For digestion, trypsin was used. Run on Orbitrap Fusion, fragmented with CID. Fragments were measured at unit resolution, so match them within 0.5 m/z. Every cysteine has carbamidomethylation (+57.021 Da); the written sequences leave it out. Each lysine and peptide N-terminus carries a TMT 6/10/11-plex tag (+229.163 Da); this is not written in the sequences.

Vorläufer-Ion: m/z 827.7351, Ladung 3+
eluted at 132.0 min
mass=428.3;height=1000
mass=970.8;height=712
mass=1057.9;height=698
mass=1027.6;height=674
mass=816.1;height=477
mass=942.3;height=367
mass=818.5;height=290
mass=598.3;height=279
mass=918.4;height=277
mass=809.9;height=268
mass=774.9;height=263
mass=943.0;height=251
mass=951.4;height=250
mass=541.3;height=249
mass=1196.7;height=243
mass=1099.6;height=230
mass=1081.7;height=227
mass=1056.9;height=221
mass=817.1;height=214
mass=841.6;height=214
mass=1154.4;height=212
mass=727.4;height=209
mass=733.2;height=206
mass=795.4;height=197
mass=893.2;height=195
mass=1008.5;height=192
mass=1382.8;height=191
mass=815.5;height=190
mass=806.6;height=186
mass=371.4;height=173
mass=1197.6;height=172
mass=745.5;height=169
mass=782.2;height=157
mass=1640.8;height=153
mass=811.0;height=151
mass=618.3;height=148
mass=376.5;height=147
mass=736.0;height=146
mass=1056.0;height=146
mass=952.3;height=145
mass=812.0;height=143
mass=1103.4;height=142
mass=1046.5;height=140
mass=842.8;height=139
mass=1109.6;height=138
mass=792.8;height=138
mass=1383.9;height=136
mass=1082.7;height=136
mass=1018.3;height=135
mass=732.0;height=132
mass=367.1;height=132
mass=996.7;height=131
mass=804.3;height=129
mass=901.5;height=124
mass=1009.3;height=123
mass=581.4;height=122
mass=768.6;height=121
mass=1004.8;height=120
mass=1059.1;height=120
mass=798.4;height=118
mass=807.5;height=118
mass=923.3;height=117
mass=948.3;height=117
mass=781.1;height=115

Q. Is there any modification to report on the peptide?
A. No, none to report.

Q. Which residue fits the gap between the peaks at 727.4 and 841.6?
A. A difference of 114.2 is observed; it matches asparagine (N), residue mass 114.0.

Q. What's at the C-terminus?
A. That is arginine (R).

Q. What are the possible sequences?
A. GAFLDANYDWEENEGLGPVR
ID confidence: firm

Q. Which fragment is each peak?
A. 371.4 [y3], 428.3 [y4], 541.3 [y5], 598.3 [y6], 727.4 [y7], 841.6 [y8], 1099.6 [y10], 618.3 [b4], 733.2 [b5], 804.3 [b6], 918.4 [b7], 1081.7 [b8], 1196.7 [b9], 1382.8 [b10], 1640.8 [b12], 942.3 [b14++], 1027.6 [b16++], 1056.0 [b17++], 1154.4 [b19++], 581.4 [y6-NH3], 901.5 [b7-NH3], 970.8 [b15++ or y9], 842.8 [y8 13C], 1082.7 [b8 13C], 1197.6 [b9 13C], 1383.9 [b10 13C]

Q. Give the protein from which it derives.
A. Tandem-95 repeat protein (PAPYR_5670, A0ABQ8UGV0), residues 1012 to 1031.

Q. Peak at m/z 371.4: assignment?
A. m/z 371.4 is due to y3, that is, the last 3 residues (PVR), charge 1+.

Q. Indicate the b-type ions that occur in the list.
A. b4, b5, b6, b7, b8, b9, b10, b12, b14, b16, b17 and b19.